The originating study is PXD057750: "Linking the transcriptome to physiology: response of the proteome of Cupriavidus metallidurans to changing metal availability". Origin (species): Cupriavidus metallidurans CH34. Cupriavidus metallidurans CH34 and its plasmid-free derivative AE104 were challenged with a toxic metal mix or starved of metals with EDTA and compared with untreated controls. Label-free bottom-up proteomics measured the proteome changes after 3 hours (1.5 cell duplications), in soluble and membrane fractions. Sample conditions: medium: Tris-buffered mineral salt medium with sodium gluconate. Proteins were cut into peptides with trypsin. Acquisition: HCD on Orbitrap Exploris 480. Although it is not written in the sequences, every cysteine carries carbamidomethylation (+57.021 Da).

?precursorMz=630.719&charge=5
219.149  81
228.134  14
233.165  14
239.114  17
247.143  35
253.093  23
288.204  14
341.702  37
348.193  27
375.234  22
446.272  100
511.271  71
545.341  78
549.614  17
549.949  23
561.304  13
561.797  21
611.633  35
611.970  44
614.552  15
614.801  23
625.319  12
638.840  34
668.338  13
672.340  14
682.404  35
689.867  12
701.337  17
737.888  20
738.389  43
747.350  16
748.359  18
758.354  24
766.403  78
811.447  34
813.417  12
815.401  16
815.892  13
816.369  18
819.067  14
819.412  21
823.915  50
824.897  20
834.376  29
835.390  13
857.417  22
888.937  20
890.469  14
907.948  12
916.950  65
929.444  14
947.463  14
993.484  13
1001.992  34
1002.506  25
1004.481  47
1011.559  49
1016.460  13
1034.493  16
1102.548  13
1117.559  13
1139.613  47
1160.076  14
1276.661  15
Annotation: 219.149 = int(FV-CO), 228.134 = y6³⁺, 239.114 = int(TH), 247.143 = int(FV), 253.093 = int(HD), 288.204 = y2, 341.702 = y6²⁺, 348.193 = b3, 375.234 = y3, 446.272 = y4, 511.271 = y14³⁺, 545.341 = y5, 549.614 = y15³⁺, 549.949 = y15³⁺ isotope, 561.304 = y10-H2O²⁺, 561.797 = y10-NH3²⁺, 611.633 = y17³⁺, 611.970 = y17³⁺ isotope, 638.840 = y11²⁺, 668.338 = y19³⁺, 682.404 = y6, 737.888 = y13²⁺, 766.403 = y14²⁺, 811.447 = y7, 815.401 = y15-NH3²⁺, 819.067 = y23³⁺, 823.915 = y15²⁺, 907.948 = y17-H2O²⁺, 916.950 = y17²⁺, 929.444 = b8-H2O, 947.463 = b8, 993.484 = y19-NH3²⁺, 1001.992 = y19²⁺, 1011.559 = y9, 1034.493 = b9, 1139.613 = y10, 1276.661 = y11
Assignment: SLFVFTHDSIGLGEDGPTHQSIEHVASLR (high)
Elemental formula: C139H213N39O45 | Intensity explained: 71% | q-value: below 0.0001 | Protein: Transketolase (cbbT2, Q1LJ23) | Location: 448-476 | Species: Cupriavidus metallidurans | Observed mass: 3148.559 Da | Order taken from the database: S1-F3, V4-T6, H7-D8, G11-L12, G13-E14, P17-T18, S21-I22, L28-R29